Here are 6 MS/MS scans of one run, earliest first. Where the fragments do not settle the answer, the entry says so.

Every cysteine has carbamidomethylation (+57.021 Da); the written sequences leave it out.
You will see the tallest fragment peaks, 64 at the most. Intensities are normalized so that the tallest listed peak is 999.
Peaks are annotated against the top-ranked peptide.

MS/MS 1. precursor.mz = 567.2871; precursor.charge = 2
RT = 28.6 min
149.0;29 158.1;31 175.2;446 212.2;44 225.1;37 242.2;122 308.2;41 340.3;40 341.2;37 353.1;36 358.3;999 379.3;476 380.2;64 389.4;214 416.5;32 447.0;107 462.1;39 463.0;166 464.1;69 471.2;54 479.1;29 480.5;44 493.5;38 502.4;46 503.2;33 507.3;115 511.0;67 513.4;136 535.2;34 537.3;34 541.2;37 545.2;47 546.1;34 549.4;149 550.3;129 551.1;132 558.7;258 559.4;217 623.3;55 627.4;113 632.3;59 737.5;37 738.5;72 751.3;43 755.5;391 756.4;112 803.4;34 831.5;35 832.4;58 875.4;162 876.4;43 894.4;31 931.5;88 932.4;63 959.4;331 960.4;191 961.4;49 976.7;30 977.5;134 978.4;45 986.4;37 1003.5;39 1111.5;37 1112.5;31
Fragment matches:
158.1 → y1-NH3
175.2 → y1
225.1 → b2-NH3
242.2 → b2
379.3 → b3
380.2 → b3 iso1
447.0 → y7 2+
507.3 → b4
513.4 → y4-NH3
627.4 → y5
737.5 → y6-H2O
738.5 → y6-NH3
755.5 → y6
756.4 → y6 iso1
803.4 → a7
831.5 → b7
875.4 → y7-NH3
876.4 → y7-NH3 iso1
931.5 → a8
959.4 → b8
960.4 → b8 iso1
1003.5 → y8-NH3
Best candidate: LQDQPNIQR plus a sodium ion in place of a proton (+21.982 Da), site not determined (prob. 0.90)

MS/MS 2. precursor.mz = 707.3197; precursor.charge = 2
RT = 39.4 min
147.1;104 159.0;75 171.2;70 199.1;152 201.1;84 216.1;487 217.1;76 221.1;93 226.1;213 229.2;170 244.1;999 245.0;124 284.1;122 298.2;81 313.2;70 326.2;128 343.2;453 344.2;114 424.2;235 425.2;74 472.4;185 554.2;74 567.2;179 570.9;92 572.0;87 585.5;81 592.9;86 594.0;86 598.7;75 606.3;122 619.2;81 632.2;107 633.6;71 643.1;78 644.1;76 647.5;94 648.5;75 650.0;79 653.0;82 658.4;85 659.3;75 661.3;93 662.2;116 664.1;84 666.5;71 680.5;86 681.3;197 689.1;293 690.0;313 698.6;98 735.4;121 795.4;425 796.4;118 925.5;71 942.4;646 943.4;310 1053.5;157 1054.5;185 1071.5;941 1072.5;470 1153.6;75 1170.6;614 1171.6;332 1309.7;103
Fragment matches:
147.1 → y1
216.1 → a2
226.1 → b2-H2O
229.2 → y2-NH3
244.1 → b2
326.2 → b3-NH3
343.2 → b3
472.4 → b4
567.2 → y5
619.2 → b5
681.3 → y6
698.6 → precursor-H2O 2+
795.4 → y7
796.4 → y7 iso1
925.5 → y8-NH3
942.4 → y8
943.4 → y8 iso1
1053.5 → y9-H2O
1054.5 → y9-NH3
1071.5 → y9
1072.5 → y9 iso1
1153.6 → y10-NH3
1170.6 → y10
1171.6 → y10 iso1
Best candidate: NEVEFNNGM[+31.9898]TVK (prob. 0.90)
Share of listed intensity explained: 65%; Residues whose order the peaks leave open: N1-E2, G8-V11

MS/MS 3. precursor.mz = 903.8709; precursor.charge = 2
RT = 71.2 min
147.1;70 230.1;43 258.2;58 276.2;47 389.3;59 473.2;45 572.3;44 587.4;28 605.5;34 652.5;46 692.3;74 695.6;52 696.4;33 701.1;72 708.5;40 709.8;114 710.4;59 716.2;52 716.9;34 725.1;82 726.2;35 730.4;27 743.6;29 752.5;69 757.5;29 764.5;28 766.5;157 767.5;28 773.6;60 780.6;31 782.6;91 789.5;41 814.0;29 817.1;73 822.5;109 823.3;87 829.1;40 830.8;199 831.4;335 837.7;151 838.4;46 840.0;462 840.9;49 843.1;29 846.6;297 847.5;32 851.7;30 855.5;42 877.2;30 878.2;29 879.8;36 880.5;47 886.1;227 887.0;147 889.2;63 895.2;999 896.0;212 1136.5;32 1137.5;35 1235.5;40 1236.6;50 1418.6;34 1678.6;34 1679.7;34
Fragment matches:
147.1 → y1
230.1 → b2
258.2 → y2-H2O
276.2 → y2
389.3 → y3
473.2 → b4
572.3 → b5
587.4 → y5-H2O
605.5 → y5
692.3 → y6
725.1 → y12 2+
789.5 → y13 2+
838.4 → y7-NH3
846.6 → y14 2+
855.5 → y7
895.2 → precursor-H2O 2+
1136.5 → y9
1235.5 → y10
1418.6 → b12
Best candidate: DNENVVNEYSSELEK plus a calcium ion in place of two protons (+37.947 Da), site not determined (prob. 0.90)

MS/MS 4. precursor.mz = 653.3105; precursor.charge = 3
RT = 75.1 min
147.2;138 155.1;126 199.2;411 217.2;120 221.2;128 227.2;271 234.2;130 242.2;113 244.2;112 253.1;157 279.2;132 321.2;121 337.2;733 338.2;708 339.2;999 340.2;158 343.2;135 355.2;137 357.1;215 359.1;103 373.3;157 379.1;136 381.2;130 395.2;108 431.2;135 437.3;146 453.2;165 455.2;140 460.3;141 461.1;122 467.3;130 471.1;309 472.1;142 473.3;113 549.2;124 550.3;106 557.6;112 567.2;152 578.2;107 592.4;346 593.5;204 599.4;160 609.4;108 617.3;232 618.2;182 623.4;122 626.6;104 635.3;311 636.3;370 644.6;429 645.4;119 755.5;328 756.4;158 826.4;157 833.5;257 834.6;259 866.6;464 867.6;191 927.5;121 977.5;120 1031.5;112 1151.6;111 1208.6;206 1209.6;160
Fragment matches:
147.2 → y1
199.2 → a2
217.2 → y2-NH3
227.2 → b2
234.2 → y2
567.2 → b10 2+
592.4 → y6
755.5 → y7
756.4 → y7 iso1
826.4 → y8
866.6 → y16 2+
927.5 → y9
1031.5 → b9
Best candidate: LLFQM[+15.9949]DSSATAYGSTISK and a sodium ion in place of a proton (+21.982 Da), position not fixed by the fragments (prob. 0.40)

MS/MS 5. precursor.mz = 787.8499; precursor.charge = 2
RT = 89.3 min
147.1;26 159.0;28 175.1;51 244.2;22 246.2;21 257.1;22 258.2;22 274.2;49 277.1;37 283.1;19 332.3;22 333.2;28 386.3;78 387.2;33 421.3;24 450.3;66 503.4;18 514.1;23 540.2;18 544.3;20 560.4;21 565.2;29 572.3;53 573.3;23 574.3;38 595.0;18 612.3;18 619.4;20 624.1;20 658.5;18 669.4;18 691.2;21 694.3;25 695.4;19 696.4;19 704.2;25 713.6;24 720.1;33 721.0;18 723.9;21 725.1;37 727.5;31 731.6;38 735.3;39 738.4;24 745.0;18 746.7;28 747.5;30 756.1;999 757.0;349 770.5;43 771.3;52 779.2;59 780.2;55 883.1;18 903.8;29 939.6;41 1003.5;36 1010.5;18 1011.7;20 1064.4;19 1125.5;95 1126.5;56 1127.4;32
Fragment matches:
175.1 → y1
246.2 → a2
274.2 → b2
421.3 → b3
450.3 → y3
565.2 → y4
572.3 → b4
573.3 → b4 iso1
694.3 → y5
1003.5 → y8
1010.5 → b8
1125.5 → b9
1126.5 → b9 iso1
Best candidate: SWFEPLVEDM[+15.9949]QR plus a sodium ion in place of a proton (+21.982 Da), site not determined (prob. 0.40)

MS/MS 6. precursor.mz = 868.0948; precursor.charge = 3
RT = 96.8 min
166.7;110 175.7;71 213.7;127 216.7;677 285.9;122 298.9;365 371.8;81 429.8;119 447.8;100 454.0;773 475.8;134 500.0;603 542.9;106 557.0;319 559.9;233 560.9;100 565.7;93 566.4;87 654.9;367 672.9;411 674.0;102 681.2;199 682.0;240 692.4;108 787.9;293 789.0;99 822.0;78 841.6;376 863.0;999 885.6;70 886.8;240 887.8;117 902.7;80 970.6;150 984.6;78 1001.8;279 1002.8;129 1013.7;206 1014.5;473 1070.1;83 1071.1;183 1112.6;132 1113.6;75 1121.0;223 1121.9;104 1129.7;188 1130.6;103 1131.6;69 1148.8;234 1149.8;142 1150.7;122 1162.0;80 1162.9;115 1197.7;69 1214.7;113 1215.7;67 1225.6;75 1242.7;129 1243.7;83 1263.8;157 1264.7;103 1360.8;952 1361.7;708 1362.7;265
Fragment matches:
672.9 → y6
674.0 → y6 iso1
681.2 → y12 2+
787.9 → y7
789.0 → y7 iso1
885.6 → b8-NH3
886.8 → y8
887.8 → y8 iso1
902.7 → b8
1001.8 → y9 or b9
1013.7 → y18 2+ or b18-H2O 2+
1070.1 → y19 2+
1121.0 → y20 2+
1129.7 → b10
1130.6 → b10 iso1
1148.8 → y10
1149.8 → y10 iso1
1214.7 → b22 2+
1225.6 → b11-NH3
1242.7 → b11
1243.7 → b11 iso1
1263.8 → y11
1264.7 → y11 iso1
1360.8 → y12
1361.7 → y12 iso1
Best candidate: QSM[+15.9949]TLSSEVQIPDFDVDLGTILR, carrying a sodium ion in place of a proton (+21.982 Da) at an undetermined site (prob. 0.90)

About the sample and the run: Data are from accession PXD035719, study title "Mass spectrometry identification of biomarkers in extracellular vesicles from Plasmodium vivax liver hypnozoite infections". The sample: material: plasma extracellular vesicles. Proteolysis was carried out with trypsin. MS2 spectra: HCD, acquired on Orbitrap Fusion Lumos. Fragment tolerance: 0.5 m/z.